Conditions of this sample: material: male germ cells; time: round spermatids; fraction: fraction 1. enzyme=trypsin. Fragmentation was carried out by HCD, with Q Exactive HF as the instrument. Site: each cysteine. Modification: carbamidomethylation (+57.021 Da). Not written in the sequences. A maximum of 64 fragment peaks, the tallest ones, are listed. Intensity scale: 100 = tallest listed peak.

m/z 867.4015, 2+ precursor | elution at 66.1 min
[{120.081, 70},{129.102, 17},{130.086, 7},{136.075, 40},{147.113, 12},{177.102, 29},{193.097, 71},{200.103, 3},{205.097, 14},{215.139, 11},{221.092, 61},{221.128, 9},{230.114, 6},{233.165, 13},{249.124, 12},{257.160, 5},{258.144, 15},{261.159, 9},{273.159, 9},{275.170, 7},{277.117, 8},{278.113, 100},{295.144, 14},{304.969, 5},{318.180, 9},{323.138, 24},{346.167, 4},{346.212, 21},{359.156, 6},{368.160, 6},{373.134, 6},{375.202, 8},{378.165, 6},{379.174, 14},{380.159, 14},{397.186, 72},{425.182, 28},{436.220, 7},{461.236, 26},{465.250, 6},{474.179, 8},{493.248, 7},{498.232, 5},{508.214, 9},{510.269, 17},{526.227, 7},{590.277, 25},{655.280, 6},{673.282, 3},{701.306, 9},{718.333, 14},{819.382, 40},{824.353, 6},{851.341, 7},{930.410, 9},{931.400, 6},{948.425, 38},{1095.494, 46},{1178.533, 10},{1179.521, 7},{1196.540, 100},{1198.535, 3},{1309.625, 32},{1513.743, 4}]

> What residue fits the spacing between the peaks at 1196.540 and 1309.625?
The gap amounts to 113.085; the matching residue is leucine or isoleucine (L/I) at residue mass 113.084.

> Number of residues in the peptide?
Number of residues: 15.

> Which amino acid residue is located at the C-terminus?
Lysine, written K.

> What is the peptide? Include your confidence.
GYGFITFETQEDAQK 99%

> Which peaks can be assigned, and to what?
F immonium 120.081 | y1-H2O 129.102 | y1-NH3 130.086 | Y immonium 136.075 | y1 147.113 | internal GF-CO 177.102 | a2 193.097 | internal AQ 200.103 | internal GF 205.097 | internal IT 215.139 | b2 221.092 | internal TF-CO 221.128 | internal TQ 230.114 | internal FI-CO 233.165 | internal TF 249.124 | y2-H2O 257.160 | y2-NH3 258.144 | internal FI 261.159 | y2 275.170 | internal FE 277.117 | b3 278.113 | internal GFI 318.180 | internal ETQ 359.156 | internal YGF 368.160 | internal QED 373.134 | internal TFE 378.165 | a4 397.186 | b4 425.182 | y4 461.236 | internal TQED 474.179 | y5 590.277 | y6-NH3 701.306 | y6 718.333 | y7 819.382 | y8-H2O 930.410 | y8-NH3 931.400 | y8 948.425 | y9 1095.494 | y10-H2O 1178.533 | y10-NH3 1179.521 | y10 1196.540 | y11 1309.625

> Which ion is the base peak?
m/z 278.113 is b3: the first 3 residues (GYG), charge 1+.

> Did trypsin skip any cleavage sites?
None.

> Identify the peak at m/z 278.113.
The peak at m/z 278.113 is b3: the first 3 residues (GYG), charge 1+.

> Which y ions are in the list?
y1, y2, y4, y5, y6, y7, y8, y9, y10 and y11.